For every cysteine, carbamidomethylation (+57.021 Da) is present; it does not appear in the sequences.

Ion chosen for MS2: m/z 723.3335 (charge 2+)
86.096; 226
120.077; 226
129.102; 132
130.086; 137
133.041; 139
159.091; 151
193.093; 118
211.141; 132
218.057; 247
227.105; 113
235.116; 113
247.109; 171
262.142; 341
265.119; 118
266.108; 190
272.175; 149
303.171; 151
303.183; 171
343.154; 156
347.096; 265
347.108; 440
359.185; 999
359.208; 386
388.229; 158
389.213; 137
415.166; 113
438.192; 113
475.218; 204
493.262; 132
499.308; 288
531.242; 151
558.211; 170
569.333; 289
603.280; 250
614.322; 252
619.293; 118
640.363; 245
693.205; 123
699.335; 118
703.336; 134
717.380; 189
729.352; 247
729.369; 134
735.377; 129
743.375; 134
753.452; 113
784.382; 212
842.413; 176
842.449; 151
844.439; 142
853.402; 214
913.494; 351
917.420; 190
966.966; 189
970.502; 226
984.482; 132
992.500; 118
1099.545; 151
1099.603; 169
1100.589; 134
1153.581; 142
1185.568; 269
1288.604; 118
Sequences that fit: {"CGEWCIAPIPDK": 0.99}
Elemental formula: C63H96N16O19S2; Backbone bonds with an ion: 7 of 11; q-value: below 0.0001; Protein: Polypeptide N-acetylgalactosaminyltransferase 5 (GALNT5, Q7Z7M9); Species: Homo sapiens; Measured neutral mass: 1444.652 Da; Order taken from the database: C1-G2, P8-P10, D11-K12
Fragment annotation: y2 at 262.142 | y5 at 569.333 | y6 at 640.363 | y7 at 753.452 | y8 at 913.494 | y9 at 1099.545 | b2 at 218.057 | b3 at 347.108 | b5 at 693.205 | y1-H2O at 129.102 | y1-NH3 at 130.086 | a1 at 133.041 | int. WCIA at 531.242 | imm(L/I) at 86.096 | imm(W) at 159.091

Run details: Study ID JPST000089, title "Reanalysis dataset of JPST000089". The sample comes from Homo sapiens. Recorded for this sample: strain: TIG-120; material: dermal fibroblast cells. The protease here was trypsin. Instrument for these spectra: TripleTOF 5600.